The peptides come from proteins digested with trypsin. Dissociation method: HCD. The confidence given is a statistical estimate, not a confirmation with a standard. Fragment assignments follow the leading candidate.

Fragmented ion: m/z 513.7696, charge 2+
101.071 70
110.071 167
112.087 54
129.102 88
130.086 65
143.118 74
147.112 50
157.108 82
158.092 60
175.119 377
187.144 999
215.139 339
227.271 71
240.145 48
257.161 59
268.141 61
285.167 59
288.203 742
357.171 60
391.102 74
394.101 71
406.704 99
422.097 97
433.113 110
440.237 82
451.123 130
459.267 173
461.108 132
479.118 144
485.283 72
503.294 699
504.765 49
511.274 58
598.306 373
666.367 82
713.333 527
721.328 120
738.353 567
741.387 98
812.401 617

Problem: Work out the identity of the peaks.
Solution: [(101.07, "immonium Q"), (110.07, "immonium H"), (112.09, "immonium R-NH3"), (157.11, "y1-H2O"), (158.09, "y1-NH3"), (175.12, "y1"), (187.14, "a2"), (215.14, "b2"), (285.17, "y2-H2O"), (357.17, "y6^2+"), (406.70, "y7^2+"), (440.24, "y3"), (504.77, "precursor-H2O^2+"), (511.27, "y4"), (598.31, "y5"), (713.33, "y6"), (812.40, "y7")]

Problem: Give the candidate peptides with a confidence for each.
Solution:
1. TLVDSAHQR	99%

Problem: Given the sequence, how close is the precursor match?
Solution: The computed m/z is 513.7700; the error is therefore -0.7 ppm.